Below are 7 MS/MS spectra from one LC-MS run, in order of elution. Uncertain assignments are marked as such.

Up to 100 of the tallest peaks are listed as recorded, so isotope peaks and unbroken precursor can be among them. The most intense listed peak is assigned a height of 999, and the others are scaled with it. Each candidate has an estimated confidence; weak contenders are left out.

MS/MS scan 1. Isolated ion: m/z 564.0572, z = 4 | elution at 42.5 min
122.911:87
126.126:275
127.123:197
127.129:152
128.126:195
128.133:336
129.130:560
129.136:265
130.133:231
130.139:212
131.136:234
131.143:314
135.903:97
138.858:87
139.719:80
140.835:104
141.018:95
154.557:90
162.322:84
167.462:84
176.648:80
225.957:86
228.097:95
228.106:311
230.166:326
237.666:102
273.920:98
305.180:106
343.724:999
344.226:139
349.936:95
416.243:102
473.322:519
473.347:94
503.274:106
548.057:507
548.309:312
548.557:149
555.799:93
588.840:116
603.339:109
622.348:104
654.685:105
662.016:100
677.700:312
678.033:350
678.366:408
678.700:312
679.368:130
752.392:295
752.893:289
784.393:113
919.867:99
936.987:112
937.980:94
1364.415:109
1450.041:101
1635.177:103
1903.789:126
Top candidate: [+229.1629]-WSFM[+15.9949]NK[+229.1629]PSDGRPK[+229.1629]
Confidence: 90%
Explained intensity: 55%
Matched peaks: y4++ = 343.724, tag reporter = 129.130, y2+ = 473.322, prec-CH4SO++++ = 548.057, tag reporter = 128.133, whole tag = 230.166, tag reporter = 131.143, prec-CH4SO++++ isotope = 548.309, tag reporter = 126.126, tag reporter = 129.136, tag reporter = 131.136, tag reporter = 130.133, tag reporter = 130.139, tag reporter = 127.123, tag reporter = 128.126, tag reporter = 127.129, prec-CH4SO++++ 2nd isotope = 548.557, y4++ isotope = 344.226, b9++ = 784.393, b2+ = 503.274, a3+ = 622.348, b1+ = 416.243

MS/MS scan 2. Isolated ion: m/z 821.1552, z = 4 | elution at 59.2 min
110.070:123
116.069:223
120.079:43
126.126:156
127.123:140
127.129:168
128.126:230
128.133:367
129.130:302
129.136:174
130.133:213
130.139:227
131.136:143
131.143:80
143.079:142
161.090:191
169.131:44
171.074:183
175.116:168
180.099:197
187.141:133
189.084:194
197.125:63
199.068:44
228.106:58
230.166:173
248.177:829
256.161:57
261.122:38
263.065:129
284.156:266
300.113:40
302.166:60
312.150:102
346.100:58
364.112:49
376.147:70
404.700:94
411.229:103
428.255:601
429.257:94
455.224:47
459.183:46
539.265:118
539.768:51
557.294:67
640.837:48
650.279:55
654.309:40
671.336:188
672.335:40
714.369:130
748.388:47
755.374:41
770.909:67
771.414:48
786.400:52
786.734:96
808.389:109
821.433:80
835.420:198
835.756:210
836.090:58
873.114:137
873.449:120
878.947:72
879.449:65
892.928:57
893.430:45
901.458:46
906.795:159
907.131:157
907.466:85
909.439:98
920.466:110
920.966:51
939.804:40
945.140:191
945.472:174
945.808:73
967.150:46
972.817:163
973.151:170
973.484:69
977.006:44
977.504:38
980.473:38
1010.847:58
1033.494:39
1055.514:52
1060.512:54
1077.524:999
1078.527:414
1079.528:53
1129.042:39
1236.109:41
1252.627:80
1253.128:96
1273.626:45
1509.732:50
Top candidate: [+229.1629]-STLM[+15.9949]DTLFNTK[+229.1629]FESDPATHNEPGVR
Confidence: 90%
Explained intensity: 49%
Matched peaks: y10+ = 1077.524, y4+ = 428.255, y10+ isotope = 1078.527, tag reporter = 128.133, tag reporter = 129.130, tag reporter = 128.126, tag reporter = 130.139, tag reporter = 130.133, y6+ = 671.336, tag reporter = 129.136, whole tag = 230.166, y1+ = 175.116, tag reporter = 127.129, tag reporter = 126.126, tag reporter = 131.136, tag reporter = 127.123, Imm-H = 110.070, y10++ = 539.265, y7+ = 808.389, y4-NH3+ = 411.229, y8+ = 909.439, y7++ = 404.700, y4+ isotope = 429.257, tag reporter = 131.143, internal-LM[+15.9949]D = 376.147, y5+ = 557.294, internal-M[+15.9949]DT-H2O = 346.100, internal-PATHNE = 650.279, y10+ 2nd isotope = 1079.528, y17-H2O++ = 1055.514, y10++ isotope = 539.768, internal-M[+15.9949]DT = 364.112, y8++ = 455.224, Imm-F = 120.079, y20-H2O++ = 1236.109, internal-SDP = 300.113, y6+ isotope = 672.335, y6-NH3+ = 654.309, y18-H2O++ = 1129.042, y9+ = 980.473

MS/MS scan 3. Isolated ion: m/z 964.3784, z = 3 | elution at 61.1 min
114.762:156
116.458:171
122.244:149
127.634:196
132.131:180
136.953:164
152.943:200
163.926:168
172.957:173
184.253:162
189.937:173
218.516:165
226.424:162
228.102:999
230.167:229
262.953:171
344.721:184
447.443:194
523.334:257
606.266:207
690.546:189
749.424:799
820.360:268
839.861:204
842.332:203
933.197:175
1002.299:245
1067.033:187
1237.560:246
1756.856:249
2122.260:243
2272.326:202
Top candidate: [+229.1629]-C[+57.0215]DTVDDC[+57.0215]GDGSDEPDDC[+57.0215]PEFK[+229.1629]
Confidence: 60%
Matched peaks: b5+ = 820.360, y2+ = 523.334, b3+ = 606.266

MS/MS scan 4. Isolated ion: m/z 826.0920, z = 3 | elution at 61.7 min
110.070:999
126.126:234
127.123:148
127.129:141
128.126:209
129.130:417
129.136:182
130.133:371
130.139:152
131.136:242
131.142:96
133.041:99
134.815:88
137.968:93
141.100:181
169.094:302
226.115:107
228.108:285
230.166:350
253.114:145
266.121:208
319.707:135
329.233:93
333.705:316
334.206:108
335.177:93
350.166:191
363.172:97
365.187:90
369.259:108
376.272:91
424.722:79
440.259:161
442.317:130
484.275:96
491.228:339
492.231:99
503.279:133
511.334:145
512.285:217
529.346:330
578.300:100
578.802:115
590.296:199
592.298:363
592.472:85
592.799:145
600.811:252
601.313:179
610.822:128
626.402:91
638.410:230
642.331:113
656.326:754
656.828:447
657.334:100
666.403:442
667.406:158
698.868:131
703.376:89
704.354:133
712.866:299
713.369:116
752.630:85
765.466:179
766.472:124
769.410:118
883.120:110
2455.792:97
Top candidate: [+229.1629]-VLSHVNSGC[+57.0215]QLLPQHQVPAY
Confidence: 99%
Explained intensity: 80%
Matched peaks: Imm-H = 110.070, b10++ = 656.326, b10++ isotope = 656.828, b4+ = 666.403, tag reporter = 129.130, tag reporter = 130.133, b9++ = 592.298, whole tag = 230.166, internal-PQHQ = 491.228, b3+ = 529.346, b4++ = 333.705, internal-PA = 169.094, b11++ = 712.866, tag reporter = 131.136, tag reporter = 126.126, a4+ = 638.410, b8++ = 512.285, tag reporter = 128.126, internal-QH = 266.121, internal-PQHQV = 590.296, y3+ = 350.166, tag reporter = 129.136, internal-PA-CO = 141.100, b5+ = 765.466, b6++ = 440.259, b4+ isotope = 667.406, tag reporter = 130.139, tag reporter = 127.123, b9++ isotope = 592.799, b3-H2O+ = 511.334, y2+ = 253.114, tag reporter = 127.129, b11-NH3++ = 704.354, b8-H2O++ = 503.279, b2+ = 442.317, b5+ isotope = 766.472, b12++ = 769.410, b11++ isotope = 713.369, b4++ isotope = 334.206, internal-PQ = 226.115, b10++ 2nd isotope = 657.334, Imm-C(cam) = 133.041, internal-PQHQ isotope = 492.231, internal-PQH = 363.172, tag reporter = 131.142, b1+ = 329.233, internal-HQV = 365.187

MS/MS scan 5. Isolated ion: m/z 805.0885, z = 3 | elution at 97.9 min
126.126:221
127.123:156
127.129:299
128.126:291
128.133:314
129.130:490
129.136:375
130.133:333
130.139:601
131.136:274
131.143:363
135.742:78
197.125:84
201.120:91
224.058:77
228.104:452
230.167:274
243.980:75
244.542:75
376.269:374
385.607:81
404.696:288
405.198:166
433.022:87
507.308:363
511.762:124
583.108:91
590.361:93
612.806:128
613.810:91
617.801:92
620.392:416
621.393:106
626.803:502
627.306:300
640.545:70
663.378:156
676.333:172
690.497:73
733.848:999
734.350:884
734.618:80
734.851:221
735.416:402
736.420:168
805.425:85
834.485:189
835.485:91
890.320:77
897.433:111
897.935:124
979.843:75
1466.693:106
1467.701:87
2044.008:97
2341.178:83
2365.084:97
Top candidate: [+229.1629]-FRC[+57.0215]DTLTEVDLVDLMK[+229.1629]
Confidence: 99%
Explained intensity: 81%
Matched peaks: b10++ = 733.848, b10++ isotope = 734.350, tag reporter = 130.139, b8++ = 626.803, tag reporter = 129.130, y3+ = 620.392, y4+ = 735.416, tag reporter = 129.136, y1+ = 376.269, y2+ = 507.308, tag reporter = 131.143, tag reporter = 130.133, tag reporter = 128.133, b8++ isotope = 627.306, tag reporter = 127.129, tag reporter = 128.126, b4++ = 404.696, whole tag = 230.167, tag reporter = 131.136, tag reporter = 126.126, b10++ 2nd isotope = 734.851, y5+ = 834.485, b3-NH3+ = 676.333, y4+ isotope = 736.420, b4++ isotope = 405.198, tag reporter = 127.123, b13++ isotope = 897.935, b6++ = 511.762, b13++ = 897.433, b10+ = 1466.693, y3+ isotope = 621.393, b8-H2O++ = 617.801, y5+ isotope = 835.485, b10+ isotope = 1467.701

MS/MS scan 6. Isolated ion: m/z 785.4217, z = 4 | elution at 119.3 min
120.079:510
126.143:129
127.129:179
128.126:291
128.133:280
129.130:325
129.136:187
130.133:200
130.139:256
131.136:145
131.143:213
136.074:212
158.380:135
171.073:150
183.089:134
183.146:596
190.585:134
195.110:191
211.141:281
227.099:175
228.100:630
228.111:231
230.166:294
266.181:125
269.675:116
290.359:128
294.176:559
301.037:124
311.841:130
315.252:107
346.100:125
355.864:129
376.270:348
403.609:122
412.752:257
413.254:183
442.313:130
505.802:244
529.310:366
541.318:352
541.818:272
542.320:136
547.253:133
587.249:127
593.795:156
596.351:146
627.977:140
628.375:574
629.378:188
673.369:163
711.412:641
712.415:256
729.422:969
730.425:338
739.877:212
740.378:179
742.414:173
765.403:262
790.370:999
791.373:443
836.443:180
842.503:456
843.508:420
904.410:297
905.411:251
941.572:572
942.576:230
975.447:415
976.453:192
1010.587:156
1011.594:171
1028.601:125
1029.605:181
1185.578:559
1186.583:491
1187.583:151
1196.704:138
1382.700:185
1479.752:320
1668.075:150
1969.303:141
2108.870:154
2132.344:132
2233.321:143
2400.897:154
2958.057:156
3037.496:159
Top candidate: [+229.1629]-DAIVTIVSAM[+15.9949]STIIPPVPLANPENQFR
Confidence: 90%
Explained intensity: 64%
Matched peaks: y6+ = 790.370, b5+ = 729.422, b5-H2O+ = 711.412, internal-IP-CO = 183.146, b4+ = 628.375, b7+ = 941.572, y10+ = 1185.578, internal-PPV = 294.176, Imm-F = 120.079, y10+ isotope = 1186.583, b6+ = 842.503, y6+ isotope = 791.373, b6+ isotope = 843.508, y8+ = 975.447, b3+ = 529.310, b5+ isotope = 730.425, tag reporter = 129.130, y7+ = 904.410, whole tag = 230.166, tag reporter = 128.126, internal-IP = 211.141, tag reporter = 128.133, tag reporter = 130.139, b5-H2O+ isotope = 712.415, y7+ isotope = 905.411, b7+ isotope = 942.576, tag reporter = 131.143, y13++ = 739.877, tag reporter = 130.133, y8+ isotope = 976.453, internal-PP = 195.110, b4+ isotope = 629.378, tag reporter = 129.136, y13++ isotope = 740.378, tag reporter = 127.129, internal-PE = 227.099, b8-H2O+ isotope = 1011.594, b8-H2O+ = 1010.587, y10+ 2nd isotope = 1187.583, tag reporter = 131.136, y4-NH3+ = 547.253, b8+ = 1028.601

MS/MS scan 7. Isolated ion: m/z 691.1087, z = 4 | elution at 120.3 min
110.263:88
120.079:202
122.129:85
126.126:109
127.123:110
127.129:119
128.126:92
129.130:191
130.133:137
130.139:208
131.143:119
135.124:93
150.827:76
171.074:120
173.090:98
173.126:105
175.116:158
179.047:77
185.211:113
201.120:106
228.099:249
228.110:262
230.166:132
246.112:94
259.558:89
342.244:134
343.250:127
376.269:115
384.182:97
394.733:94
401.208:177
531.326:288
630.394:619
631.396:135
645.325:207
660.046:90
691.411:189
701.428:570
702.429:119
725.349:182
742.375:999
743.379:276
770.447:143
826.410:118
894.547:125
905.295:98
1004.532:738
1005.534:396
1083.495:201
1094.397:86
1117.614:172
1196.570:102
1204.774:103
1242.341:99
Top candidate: [+229.1629]-LSTVASTDILATVLEEM[+15.9949]PPFPER
Confidence: 90%
Explained intensity: 73%
Matched peaks: y6+ = 742.375, b8+ = 1004.532, b4+ = 630.394, b5+ = 701.428, b8+ isotope = 1005.534, b3+ = 531.326, y6+ isotope = 743.379, tag reporter = 130.139, y5+ = 645.325, Imm-F = 120.079, y9-CH4SO+ = 1083.495, tag reporter = 129.130, y6-NH3+ = 725.349, y3+ = 401.208, b9+ = 1117.614, y1+ = 175.116, b6-H2O+ = 770.447, tag reporter = 130.133, b4+ isotope = 631.396, whole tag = 230.166, tag reporter = 127.129, b5+ isotope = 702.429, tag reporter = 131.143, tag reporter = 127.123, tag reporter = 126.126, internal-TV = 201.120, internal-TV-CO = 173.126, y10-CH4SO+ = 1196.570, internal-AT = 173.090, y3-NH3+ = 384.182, tag reporter = 128.126

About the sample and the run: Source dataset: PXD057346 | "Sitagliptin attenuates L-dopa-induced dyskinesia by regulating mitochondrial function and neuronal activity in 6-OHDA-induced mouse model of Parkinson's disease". The sample was prepared from Mus musculus. Digestion: trypsin. Measured on Orbitrap Exploris 240 (HCD).